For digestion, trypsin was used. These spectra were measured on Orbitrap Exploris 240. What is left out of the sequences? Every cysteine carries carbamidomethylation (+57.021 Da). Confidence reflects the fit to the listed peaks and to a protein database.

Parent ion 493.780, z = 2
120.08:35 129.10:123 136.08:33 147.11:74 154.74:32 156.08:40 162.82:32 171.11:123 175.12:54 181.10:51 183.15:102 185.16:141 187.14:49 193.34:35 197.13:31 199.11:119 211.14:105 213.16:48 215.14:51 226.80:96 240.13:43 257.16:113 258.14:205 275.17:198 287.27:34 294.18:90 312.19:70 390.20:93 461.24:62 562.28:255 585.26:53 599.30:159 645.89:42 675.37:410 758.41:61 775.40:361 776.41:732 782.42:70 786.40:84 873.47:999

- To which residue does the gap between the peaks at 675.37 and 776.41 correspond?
  Between the peaks lies a gap of 101.04, matching threonine (T), for which the residue mass is 101.05.

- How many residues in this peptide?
  Number of residues: 9.

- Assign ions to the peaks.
  y1 +K (147.11), y2 +Q (275.17), y3 +D (390.20), y4 +A (461.24), y5 +T (562.28), y6 +L (675.37), y7 +T (776.41), y8 +P (873.47), b2 +LP (211.14), b3 +T (312.19), y1-H2O (129.10), y2-H2O (257.16), y2-NH3 (258.14), y7-H2O (758.41), b3-H2O (294.18), a2 (183.15), int PT-CO (171.11), int PT-H2O (181.10), int TL-CO (187.14), int TL-H2O (197.13), int PT (199.11), int TL (215.14), int PTLTAD (599.30)

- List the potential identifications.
  - LPTLTADQK [firm, 99%]

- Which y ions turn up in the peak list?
  y1, y2, y3, y4, y5, y6, y7 and y8.

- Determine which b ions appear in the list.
  b2 and b3.

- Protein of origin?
  DUF3053 domain-containing protein (yiaF, A0A0H3NIY2, Salmonella typhimurium), residues 52 to 60; it is shared, with other genes numbering 14.

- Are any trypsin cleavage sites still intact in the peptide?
  Zero missed sites.